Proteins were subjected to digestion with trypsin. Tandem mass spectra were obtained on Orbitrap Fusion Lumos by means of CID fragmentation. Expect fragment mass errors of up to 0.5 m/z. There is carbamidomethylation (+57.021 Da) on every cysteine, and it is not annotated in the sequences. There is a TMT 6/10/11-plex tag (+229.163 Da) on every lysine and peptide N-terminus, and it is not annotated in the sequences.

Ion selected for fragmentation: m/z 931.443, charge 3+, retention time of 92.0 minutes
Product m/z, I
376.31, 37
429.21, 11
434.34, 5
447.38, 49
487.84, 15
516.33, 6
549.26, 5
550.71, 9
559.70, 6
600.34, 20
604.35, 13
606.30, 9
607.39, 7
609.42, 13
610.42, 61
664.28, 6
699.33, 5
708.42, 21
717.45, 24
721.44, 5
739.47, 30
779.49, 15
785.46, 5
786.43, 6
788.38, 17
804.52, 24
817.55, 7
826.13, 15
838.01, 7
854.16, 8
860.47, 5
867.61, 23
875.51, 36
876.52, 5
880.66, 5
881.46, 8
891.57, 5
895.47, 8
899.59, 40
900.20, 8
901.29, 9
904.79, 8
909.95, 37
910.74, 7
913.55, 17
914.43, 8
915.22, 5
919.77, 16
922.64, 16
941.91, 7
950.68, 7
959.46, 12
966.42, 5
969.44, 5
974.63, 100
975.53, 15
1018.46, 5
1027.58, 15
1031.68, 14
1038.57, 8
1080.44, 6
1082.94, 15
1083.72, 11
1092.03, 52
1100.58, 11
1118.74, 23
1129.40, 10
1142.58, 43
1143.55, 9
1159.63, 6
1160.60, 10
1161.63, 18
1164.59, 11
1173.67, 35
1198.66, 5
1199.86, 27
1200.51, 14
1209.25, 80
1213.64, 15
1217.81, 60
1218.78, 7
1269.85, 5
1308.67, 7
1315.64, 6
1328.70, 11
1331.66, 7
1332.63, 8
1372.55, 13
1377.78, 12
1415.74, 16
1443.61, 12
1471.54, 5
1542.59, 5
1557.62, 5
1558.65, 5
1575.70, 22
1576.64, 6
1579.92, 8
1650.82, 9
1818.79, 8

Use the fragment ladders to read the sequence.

From precursor m/z 931.443 and charge 3+, the neutral mass comes to 2791.307 Da.

Take water plus a proton (19.018) as the start and read the y series from the C-terminus:
y1 376.31: +357.29 = K(+229.16)
y2 447.38: +71.07 = A
y3 610.42: +163.04 = Y
y4 739.47: +129.05 = E
y5 867.61: +128.14 = Q
y6 1027.58: +159.97 = C(+57.02)
y7 1142.58: +115.00 = D
y8 1213.64: +71.06 = A
y9 1328.70: +115.06 = D
y10 1415.74: +87.04 = S
y11 1575.70: +159.96 = C(+57.02)
y(n) 1818.79: +243.09 = possibly D + Q, or E + N, or G + W, or R + S (order not shown)
Delta (MH+ - last y): 973.52 = a stretch that the mass alone does not identify

b ladder, read from the N-terminal end, beginning with a proton (1.007):
b(n) 604.35: +603.34 = a stretch that the mass alone does not identify
b(n) 717.45: +113.10 = L/I
b(n) 804.52: +87.07 = S
b(n) 875.51: +70.99 = A
b(n) 974.63: +99.12 = V
b(n) 1031.68: +57.05 = G
b(n) 1118.74: +87.06 = S
b(n) 1217.81: +99.07 = V
b(n) 1377.78: +159.97 = C(+57.02)
b(n) 1579.92: +202.14 = possibly A + M, or D + S, or T + T (order not shown)
b(n) 1650.82: +70.90 = A

Result: [gap 603.34]LSAVGSVCSDADCQEYAK, incomplete where a mass is shown. L = Leu or Ile.

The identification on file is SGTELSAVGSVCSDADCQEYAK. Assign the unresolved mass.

603.34 = [TMT6plex]-SGTE (calculated 603.307)
Peptide mass: 2791.305 Da (calculated).

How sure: 99%
Ions assigned: 974.63 = b8; 1209.25 = b21 2+; 610.42 = y3; 1217.81 = b11; 1092.03 = b19 2+; 447.38 = y2; 1142.58 = y7; 909.95 = y14 2+; 376.31 = y1; 875.51 = b7; 1173.67 = b20 2+; 739.47 = y4; 717.45 = b5; 804.52 = b6; 1118.74 = b10; 867.61 = y5; 1575.70 = y11; 708.42 = y10 2+; 600.34 = b11-H2O 2+; 788.38 = y11 2+; 1415.74 = y10; 1213.64 = y8; 1082.94 = b19-H2O 2+; 826.13 = b15 2+; 779.49 = y11-H2O 2+; 1027.58 = y6; 487.84 = b8 2+; 975.53 = b8 isotope; 1031.68 = b9; 609.42 = b11 2+; 604.35 = b4; 1377.78 = b12; 959.46 = y15 2+; 1164.59 = b20-H2O 2+; 1100.58 = b10-H2O; 1328.70 = y9; 1650.82 = b15; 1143.55 = y7 isotope; 881.46 = y13 2+; 1818.79 = y14; 1038.57 = y17 2+; 1579.92 = b14; 838.01 = y12 2+; 1218.78 = b11 isotope; 1576.64 = y11 isotope; 1159.63 = y19 2+; 786.43 = b6-H2O; 876.52 = b7 isotope; 1018.46 = b18-H2O 2+; 721.44 = y4-H2O; 434.34 = y5 2+